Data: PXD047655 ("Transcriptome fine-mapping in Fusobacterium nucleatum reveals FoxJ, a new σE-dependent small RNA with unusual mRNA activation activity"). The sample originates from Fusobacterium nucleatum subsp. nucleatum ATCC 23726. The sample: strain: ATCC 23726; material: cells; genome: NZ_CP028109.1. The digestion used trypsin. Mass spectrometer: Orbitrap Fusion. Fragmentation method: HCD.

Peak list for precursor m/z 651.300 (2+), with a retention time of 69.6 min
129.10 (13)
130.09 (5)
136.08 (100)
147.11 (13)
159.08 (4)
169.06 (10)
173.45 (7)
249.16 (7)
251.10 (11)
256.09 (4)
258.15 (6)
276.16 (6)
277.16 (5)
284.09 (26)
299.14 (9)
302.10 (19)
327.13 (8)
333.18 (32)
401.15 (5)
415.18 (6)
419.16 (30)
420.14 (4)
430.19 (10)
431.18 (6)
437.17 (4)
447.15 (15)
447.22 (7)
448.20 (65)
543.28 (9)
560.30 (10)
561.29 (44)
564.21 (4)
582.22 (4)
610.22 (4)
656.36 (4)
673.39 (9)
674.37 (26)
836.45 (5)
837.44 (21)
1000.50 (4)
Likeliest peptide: EGDYYILN(deam)GEK
Probability: 0.98
Mods: deamidation on N8
Molecular formula: C58H84N12O22
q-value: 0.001
Protein's organism: Fusobacterium nucleatum
Neutral mass: 1300.585 Da
Stretches of unproven order: E1-D3
Peak labels:
129.10 (13) <y1-H2O>
130.09 (5) <y1-NH3>
136.08 (100) <Imm-Y>
147.11 (13) <y1>
159.08 (4) <a2>
169.06 (10) <b2-H2O>
173.45 (7) <?>
249.16 (7) <int(YI-CO)>
251.10 (11) <?>
256.09 (4) <?>
258.15 (6) <y2-H2O>
276.16 (6) <y2>
277.16 (5) <int(YI)>
284.09 (26) <b3-H2O>
299.14 (9) <int(YY-CO)>
302.10 (19) <b3>
327.13 (8) <int(YY)>
333.18 (32) <y3>
401.15 (5) <?>
415.18 (6) <int(LN(deam)GE)>
419.16 (30) <?>
420.14 (4) <?>
430.19 (10) <y4-H2O>
431.18 (6) <y4-NH3>
437.17 (4) <?>
447.15 (15) <b4-H2O>
447.22 (7) <?>
448.20 (65) <y4>
543.28 (9) <y5-H2O>
560.30 (10) <?>
561.29 (44) <y5>
564.21 (4) <?>
582.22 (4) <?>
610.22 (4) <b5-H2O>
656.36 (4) <y6-H2O>
673.39 (9) <?>
674.37 (26) <y6>
836.45 (5) <?>
837.44 (21) <y7>
1000.50 (4) <y8>